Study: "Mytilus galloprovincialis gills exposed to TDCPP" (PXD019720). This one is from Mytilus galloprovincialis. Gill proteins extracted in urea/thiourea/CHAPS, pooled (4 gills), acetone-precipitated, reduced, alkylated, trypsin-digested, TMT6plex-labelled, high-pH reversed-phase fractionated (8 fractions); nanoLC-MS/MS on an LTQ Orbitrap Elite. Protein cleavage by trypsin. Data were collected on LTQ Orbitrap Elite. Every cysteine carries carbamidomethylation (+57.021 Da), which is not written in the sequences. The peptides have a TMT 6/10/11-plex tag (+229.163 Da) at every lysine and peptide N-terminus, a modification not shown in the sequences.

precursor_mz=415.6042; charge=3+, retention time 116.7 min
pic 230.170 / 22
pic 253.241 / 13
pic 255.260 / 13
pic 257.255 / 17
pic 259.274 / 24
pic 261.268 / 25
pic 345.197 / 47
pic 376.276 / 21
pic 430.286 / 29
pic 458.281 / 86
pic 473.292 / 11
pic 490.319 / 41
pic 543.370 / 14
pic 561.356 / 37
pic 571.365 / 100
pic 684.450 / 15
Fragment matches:
m/z 230.17: tag ion
m/z 345.20: b1+
m/z 376.28: y1+
m/z 430.29: a2+
m/z 458.28: b2+
m/z 473.29: y2-NH3+
m/z 490.32: y2+
m/z 543.37: a3+
m/z 561.36: y3+
m/z 571.37: b3+
m/z 684.45: b4+
Likeliest peptide: DILLANK - 99%
Modified residues: only the fixed ones
Share of listed intensity explained: 82%
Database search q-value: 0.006